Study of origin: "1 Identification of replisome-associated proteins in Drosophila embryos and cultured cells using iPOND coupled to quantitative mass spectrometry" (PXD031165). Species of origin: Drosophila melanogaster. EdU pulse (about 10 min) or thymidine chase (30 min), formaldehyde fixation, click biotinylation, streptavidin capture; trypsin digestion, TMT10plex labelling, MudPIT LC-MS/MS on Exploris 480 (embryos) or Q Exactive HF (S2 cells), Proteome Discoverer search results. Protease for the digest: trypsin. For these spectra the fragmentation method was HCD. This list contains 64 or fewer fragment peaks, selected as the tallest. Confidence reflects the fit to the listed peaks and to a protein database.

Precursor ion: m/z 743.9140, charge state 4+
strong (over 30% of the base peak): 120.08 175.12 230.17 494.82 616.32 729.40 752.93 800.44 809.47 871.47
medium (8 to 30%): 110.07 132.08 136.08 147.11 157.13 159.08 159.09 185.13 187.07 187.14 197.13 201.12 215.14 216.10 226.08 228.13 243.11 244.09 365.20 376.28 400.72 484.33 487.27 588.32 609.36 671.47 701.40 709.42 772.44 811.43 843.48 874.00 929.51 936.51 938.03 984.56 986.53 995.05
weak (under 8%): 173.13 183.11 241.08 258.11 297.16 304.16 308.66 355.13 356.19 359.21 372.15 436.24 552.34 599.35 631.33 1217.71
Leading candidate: [+229.1629]-EQELAALNQELSSLNDK[+229.1629]LTLER (confidence 99%)
PTMs: a TMT 6/10/11-plex tag on the N-terminus and a TMT 6/10/11-plex tag on K17; Chemical formula: C122[13C]8H220N32[15N]2O44; Precursor mass error: +1.2 ppm; Intensity explained: 73%; Backbone bonds with an ion: 17 of 21; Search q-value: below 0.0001; Protein: Aluminum tubes, isoform G (alt, Q960Y8); Location: 403-424; Protein's organism: Drosophila melanogaster; Observed mass: 2971.627 Da; Order not shown by the fragments: S13-L14, K17-L20
Fragment annotation:
157.13 → LA-CO internal
173.13 → LS-CO internal
175.12 → y1
183.11 → LS-H2O internal
185.13 → LA internal
187.14 → LT-CO internal
197.13 → LT-H2O internal
201.12 → LS internal
215.14 → LT internal
228.13 → LN internal
230.17 → tag ion
243.11 → NQ internal
258.11 → QE internal
304.16 → y2
356.19 → LNQ internal
359.21 → b1
372.15 → NQE internal
487.27 → b2
494.82 → y6++
552.34 → y7++
588.32 → a3
609.36 → y8++
616.32 → b3
701.40 → a4
709.42 → y10++
729.40 → b4
752.93 → y11++
772.44 → a5
800.44 → b5
809.47 → y12++
843.48 → a6
871.47 → b6
874.00 → y13++
929.51 → y14-NH3++
938.03 → y14++
984.56 → b7
986.53 → y15-NH3++
995.05 → y15++
1217.71 → y8